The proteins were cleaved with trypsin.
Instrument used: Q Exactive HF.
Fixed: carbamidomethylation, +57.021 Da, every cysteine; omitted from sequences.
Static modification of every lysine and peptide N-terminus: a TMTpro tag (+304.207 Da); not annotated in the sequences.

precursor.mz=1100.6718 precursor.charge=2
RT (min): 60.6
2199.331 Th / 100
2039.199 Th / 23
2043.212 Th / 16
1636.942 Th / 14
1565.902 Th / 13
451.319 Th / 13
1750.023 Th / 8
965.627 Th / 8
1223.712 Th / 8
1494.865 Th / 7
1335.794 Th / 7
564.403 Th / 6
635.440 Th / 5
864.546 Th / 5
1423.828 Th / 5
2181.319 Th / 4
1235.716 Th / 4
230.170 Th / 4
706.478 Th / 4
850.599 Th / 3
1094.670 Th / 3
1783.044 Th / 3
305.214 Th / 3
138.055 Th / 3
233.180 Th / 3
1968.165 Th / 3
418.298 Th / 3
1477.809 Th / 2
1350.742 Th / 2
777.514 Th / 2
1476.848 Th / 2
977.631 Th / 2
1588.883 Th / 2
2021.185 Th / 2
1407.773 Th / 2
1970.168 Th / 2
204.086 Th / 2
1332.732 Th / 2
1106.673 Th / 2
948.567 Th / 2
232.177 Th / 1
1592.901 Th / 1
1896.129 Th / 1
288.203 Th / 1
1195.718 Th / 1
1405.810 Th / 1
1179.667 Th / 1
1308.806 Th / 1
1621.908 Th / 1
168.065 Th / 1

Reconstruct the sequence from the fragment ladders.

The 2+ precursor at m/z 1100.6718 corresponds to a neutral mass of 2199.329 Da.

With water plus a proton (19.018) as the starting point, the y ladder from the C-terminus reads:
y1 451.319: +432.301 = K(+304.21)
y2 564.403: +113.084 = L/I
y3 635.440: +71.037 = A
y4 706.478: +71.038 = A
y5 777.514: +71.036 = A
y6 864.546: +87.032 = S
y7 977.631: +113.085 = L/I
y8 1106.673: +129.042 = E
y9 1235.716: +129.043 = E
y10 1350.742: +115.026 = D
y11 1783.044: +432.302 = K(+304.21)
Difference between MH+ and the last y ion: 417.29 = L/I with the terminal +304.21

b ions in order from the N-terminus, measured from a proton (1.007):
b1 418.298: +417.291 = L/I with the terminal +304.21
b2 850.599: +432.301 = K(+304.21)
b3 965.627: +115.028 = D
b4 1094.670: +129.043 = E
b5 1223.712: +129.042 = E
b7 1423.828: +200.116 = a gap that could be L/I + S, or T + V
b8 1494.865: +71.037 = A
b9 1565.902: +71.037 = A
b10 1636.942: +71.040 = A
b11 1750.023: +113.081 = L/I
Delta (MH+ - H2O - last b): 432.30 = K(+304.21)

The matched peptide reads LKDEEISAAAIK and has a calculated mass of 2199.330 Da. The ladders do not distinguish L from I.

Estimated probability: 99%
Fragment ions: 451.319 y1 +K, 564.403 y2 +I, 635.440 y3 +A, 706.478 y4 +A, 777.514 y5 +A, 864.546 y6 +S, 977.631 y7 +I, 1106.673 y8 +E, 1235.716 y9 +E, 1350.742 y10 +D, 1783.044 y11 +K, 418.298 b1 +L, 850.599 b2 +K, 965.627 b3 +D, 1094.670 b4 +E, 1223.712 b5 +E, 1423.828 b7 +IS, 1494.865 b8 +A, 1565.902 b9 +A, 1636.942 b10 +A, 1750.023 b11 +I, 1332.732 y10-H2O, 1405.810 b7-H2O, 1476.848 b8-H2O, 1195.718 a5, 305.214 cleaved tag